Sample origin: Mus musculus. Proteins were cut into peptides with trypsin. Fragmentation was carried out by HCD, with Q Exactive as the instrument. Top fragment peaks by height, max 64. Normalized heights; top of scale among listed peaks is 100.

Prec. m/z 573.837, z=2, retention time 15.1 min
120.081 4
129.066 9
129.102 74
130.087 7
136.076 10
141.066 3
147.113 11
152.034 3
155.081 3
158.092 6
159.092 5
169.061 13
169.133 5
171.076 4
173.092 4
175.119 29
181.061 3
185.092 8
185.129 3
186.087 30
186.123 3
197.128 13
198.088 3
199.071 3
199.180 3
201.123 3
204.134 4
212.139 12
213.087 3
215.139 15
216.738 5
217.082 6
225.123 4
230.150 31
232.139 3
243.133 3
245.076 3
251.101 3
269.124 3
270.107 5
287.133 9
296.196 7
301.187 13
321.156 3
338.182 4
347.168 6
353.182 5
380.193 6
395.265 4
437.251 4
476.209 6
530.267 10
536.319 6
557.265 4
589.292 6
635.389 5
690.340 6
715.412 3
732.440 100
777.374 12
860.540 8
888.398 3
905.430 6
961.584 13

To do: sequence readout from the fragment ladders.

Precursor m/z = 573.837, charge = 2+, neutral mass = 1145.659 Da.

Start at 19.018 (water plus a proton) and follow the y series from the C-terminus:
y1 175.119: +156.101 = R
y2 338.182: +163.063 = Y
y3 437.251: +99.069 = V
y4 536.319: +99.068 = V
y5 635.389: +99.070 = V
y6 732.440: +97.051 = P
y7 860.540: +128.100 = K
y8 961.584: +101.044 = T
What remains between the final y ion and the whole peptide (MH+)? 185.08 = a gap that fits A + N, or G + Q (order open)

b fragments, read from the N-terminus, starting with one proton (1.007):
b2 186.087: +185.080 = a gap that fits A + N, or G + Q (order open)
b3 287.133: +101.046 = T

Partial sequence: <gap 185.080>TKPVVVYR.

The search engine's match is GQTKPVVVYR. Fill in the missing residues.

185.080 = GQ (calculated 185.080)
Total: 1145.656 Da calculated, 1145.659 Da from the precursor.

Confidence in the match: almost certain
Explained peaks: 732.44 y(6); 230.15 internal-TK; 186.09 b(2); 175.12 y(1); 169.06 b(2)-NH3; 197.13 internal-PV; 961.58 y(8); 212.14 internal-TK-H2O; 136.08 imm. Y; 287.13 b(3); 860.54 y(7); 296.20 internal-PVV; 536.32 y(4); 158.09 a(2); 270.11 b(3)-NH3; 169.13 internal-PV-CO; 635.39 y(5); 395.27 internal-PVVV; 338.18 y(2); 437.25 y(3); 321.16 y(2)-NH3; 715.41 y(6)-NH3; 269.12 b(3)-H2O